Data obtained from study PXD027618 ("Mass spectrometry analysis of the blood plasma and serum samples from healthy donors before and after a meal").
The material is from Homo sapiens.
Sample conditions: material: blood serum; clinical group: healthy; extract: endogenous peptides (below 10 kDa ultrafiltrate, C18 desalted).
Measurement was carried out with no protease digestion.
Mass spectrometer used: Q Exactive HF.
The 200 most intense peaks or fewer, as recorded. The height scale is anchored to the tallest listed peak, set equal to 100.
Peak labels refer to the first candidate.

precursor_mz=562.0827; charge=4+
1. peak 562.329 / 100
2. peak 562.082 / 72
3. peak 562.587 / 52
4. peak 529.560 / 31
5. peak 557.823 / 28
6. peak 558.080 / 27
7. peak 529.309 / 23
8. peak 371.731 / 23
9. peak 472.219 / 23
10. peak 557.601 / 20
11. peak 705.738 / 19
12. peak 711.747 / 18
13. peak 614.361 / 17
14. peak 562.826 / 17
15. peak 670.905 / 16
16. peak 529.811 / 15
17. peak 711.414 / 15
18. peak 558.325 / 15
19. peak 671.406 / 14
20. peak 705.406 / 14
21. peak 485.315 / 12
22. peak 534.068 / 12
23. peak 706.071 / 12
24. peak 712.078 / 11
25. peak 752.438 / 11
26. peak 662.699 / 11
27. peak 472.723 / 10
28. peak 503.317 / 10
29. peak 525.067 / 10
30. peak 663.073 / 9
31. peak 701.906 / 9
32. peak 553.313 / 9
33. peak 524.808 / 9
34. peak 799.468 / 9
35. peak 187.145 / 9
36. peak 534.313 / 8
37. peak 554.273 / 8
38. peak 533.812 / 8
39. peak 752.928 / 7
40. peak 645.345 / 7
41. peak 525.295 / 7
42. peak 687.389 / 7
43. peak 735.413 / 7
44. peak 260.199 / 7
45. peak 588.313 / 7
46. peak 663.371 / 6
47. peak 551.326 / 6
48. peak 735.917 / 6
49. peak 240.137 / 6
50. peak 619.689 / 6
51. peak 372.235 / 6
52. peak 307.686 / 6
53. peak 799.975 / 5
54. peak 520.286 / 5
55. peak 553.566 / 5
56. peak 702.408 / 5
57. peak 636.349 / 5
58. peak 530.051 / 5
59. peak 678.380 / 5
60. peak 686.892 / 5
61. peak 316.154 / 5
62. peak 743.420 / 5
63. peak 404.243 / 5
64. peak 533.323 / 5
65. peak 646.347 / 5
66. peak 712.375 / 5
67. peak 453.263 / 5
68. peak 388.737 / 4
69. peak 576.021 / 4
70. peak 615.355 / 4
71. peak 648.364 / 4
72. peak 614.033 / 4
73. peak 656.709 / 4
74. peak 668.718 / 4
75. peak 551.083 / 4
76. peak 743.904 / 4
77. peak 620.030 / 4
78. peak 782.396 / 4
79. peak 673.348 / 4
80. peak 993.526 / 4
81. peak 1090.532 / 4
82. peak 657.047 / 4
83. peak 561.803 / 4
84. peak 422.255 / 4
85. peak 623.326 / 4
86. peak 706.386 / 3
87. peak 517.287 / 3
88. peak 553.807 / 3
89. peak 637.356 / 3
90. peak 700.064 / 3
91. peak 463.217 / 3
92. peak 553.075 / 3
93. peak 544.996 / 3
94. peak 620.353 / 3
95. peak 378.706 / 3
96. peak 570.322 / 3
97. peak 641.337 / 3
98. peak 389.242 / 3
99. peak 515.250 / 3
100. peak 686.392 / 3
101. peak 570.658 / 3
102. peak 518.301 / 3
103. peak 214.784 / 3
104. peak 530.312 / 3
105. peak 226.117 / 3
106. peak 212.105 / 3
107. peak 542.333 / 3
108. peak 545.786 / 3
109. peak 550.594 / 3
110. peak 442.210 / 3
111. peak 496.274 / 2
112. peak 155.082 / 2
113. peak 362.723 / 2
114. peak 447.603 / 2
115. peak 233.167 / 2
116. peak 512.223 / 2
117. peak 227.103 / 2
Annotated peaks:
y2+	260.20
y4+	520.29
y5+	648.36
y6++	388.74
y7++	453.26
y11++	701.91
y12++	752.44
b5+	614.36
b5++	307.69
b6++	371.73
b7++	422.26
b11++	670.91
b11+++	447.60
b12++	735.41
b13++	799.47
b13+++	533.32
b14+++	576.02
b15+++	619.69
b16+++	662.70
b17+++	705.41
y10-H2O++	636.35
y12-H2O++	743.42
y12-NH3++	743.90
b6-H2O++	362.72
a2+	187.15
p-NH3++++	557.82
p++++	562.08
b6++ isotope	372.24
y6++ isotope	389.24
p++++ isotope	562.33
b11++ isotope	671.41
y11++ isotope	702.41
b17+++ isotope	705.74
b17+++ 2nd isotope	706.07
b12++ isotope	735.92
b13++ isotope	799.98
Likeliest peptide: TLRKDKTLLRDEKKMEKL, very high, 99%
Calculated mass: 2244.2988 Da; Error: +1.3 ppm; Explained intensity: 44%; Protein: Talin-1 (TLN1, Q9Y490); Residues: 144-161; Order taken from the database: T1-D5, L8-D11